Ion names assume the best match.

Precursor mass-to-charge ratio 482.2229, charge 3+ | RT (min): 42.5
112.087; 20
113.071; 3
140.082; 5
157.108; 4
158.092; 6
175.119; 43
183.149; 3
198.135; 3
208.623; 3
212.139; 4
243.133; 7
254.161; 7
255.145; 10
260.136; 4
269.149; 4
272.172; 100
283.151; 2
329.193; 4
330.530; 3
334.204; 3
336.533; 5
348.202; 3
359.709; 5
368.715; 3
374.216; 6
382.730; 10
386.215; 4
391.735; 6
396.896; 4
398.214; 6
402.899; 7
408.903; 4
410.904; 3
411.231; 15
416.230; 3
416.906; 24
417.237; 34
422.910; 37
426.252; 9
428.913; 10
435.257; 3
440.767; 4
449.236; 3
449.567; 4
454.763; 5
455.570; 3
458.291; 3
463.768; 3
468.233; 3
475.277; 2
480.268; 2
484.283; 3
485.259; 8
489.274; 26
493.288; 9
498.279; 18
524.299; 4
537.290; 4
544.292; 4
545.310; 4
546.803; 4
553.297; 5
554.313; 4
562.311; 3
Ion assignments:
* 175.119 = y(1)
* 272.172 = y(2)
* 260.136 = b(1)
* 208.623 = b(2)++
* 157.108 = y(1)-H2O
* 158.092 = y(1)-NH3
* 254.161 = y(2)-H2O
* 255.145 = y(2)-NH3
* 398.214 = y(4)-H3PO4
* 554.313 = y(5)-H3PO4
* 334.204 = y(6)-H3PO4++
* 382.730 = y(7)-H3PO4++
* 485.259 = b(3)-H3PO4
* 243.133 = b(3)-H3PO4++
* 348.202 = b(5)-H3PO4++
* 426.252 = b(6)-H3PO4++
* 454.763 = b(7)-H3PO4++
* 449.567 = precursor-H3PO4+++
* 112.087 = imm(R-NH3)
First choice: (itraq4)-DRS(ph)PIRGS(ph)PR, very high, 99%
Elemental formula: C50[13C]3H95N20[15N]O22P2
Calculated monoisotopic mass: 1443.6507 Da
Explained intensity: 45%
Backbone bonds with an ion: 4 of 9
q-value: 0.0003
Protein match: Nuclear receptor coactivator 5 (Ncoa5, Q91W39)
Species: Mus musculus
Order not fixed by the main ion series: S3-S8

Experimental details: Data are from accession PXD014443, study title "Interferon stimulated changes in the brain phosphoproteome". This sample is of Mus musculus origin. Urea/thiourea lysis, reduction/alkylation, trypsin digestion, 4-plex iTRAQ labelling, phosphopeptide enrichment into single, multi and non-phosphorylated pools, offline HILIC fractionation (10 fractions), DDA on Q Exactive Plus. Experimental condition: material: primary astrocytes; extract: singly phosphorylated peptides; fraction: 2. The proteins underwent trypsin digestion.